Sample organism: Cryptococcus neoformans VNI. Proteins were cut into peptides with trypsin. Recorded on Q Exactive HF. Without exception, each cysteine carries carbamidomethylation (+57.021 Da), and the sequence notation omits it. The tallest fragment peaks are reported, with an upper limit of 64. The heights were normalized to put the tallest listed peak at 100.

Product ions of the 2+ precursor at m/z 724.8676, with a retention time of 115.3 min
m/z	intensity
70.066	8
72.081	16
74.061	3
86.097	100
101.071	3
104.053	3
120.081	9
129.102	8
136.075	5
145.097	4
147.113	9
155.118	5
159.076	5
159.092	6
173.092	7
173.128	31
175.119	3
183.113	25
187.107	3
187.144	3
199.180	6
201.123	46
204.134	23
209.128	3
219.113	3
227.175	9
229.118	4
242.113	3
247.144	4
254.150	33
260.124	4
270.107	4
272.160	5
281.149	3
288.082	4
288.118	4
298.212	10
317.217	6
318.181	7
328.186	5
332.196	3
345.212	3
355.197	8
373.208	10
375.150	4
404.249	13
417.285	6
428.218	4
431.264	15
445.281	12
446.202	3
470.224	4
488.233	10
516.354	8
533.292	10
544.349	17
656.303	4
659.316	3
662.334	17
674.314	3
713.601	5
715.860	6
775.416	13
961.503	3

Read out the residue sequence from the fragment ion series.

The precursor at m/z 724.8676, charge 2+, has a neutral mass of 1447.721 Da.

y series, C-terminal end first, starting from the mass of water plus a proton (19.018):
y1 147.113: +128.095 = K
y2 204.134: +57.021 = G
y3 317.217: +113.083 = L/I
y4 404.249: +87.032 = S
y5 533.292: +129.043 = E
y6 662.334: +129.042 = E
y7 775.416: +113.082 = L/I
y8 961.503: +186.087 = W
Spacing between the final y ion and MH+: 487.22 = an unread stretch

Starting from a proton (1.007), the b series reads from the N-terminus:
b2 201.123: +200.116 = perhaps L/I + S, or T + V (order unknown)
b3 272.160: +71.037 = A
b4 373.208: +101.048 = T
b5 488.233: +115.025 = D
b6 674.314: +186.081 = W

Putting the steps together: (200.116 Da)ATDWLEESLGK. This is not a full sequence. Any L could be I.

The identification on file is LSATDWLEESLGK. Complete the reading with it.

200.116: LS, 200.116 by calculation
Its calculated mass is 1447.719 Da, and the precursor gives 1447.721.

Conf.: 99%
Peak labels:
mz,ion
147.11,y1
204.13,y2
317.22,y3
404.25,y4
533.29,y5
662.33,y6
775.42,y7
961.50,y8
201.12,b2
272.16,b3
373.21,b4
488.23,b5
674.31,b6
129.10,y1-H2O
187.11,y2-NH3
659.32,y12-H2O²⁺
183.11,b2-H2O
254.15,b3-H2O
355.20,b4-H2O
470.22,b5-H2O
656.30,b6-H2O
173.13,a2
345.21,a4
715.86,p-H2O²⁺
145.10,internal AT-CO
159.08,internal SA
173.09,internal AT
242.11,internal SAT-H2O
260.12,internal SAT
270.11,internal ATD-H2O
288.12,internal ATD
375.15,internal SATD
74.06,immonium T
86.10,immonium L/I
159.09,immonium W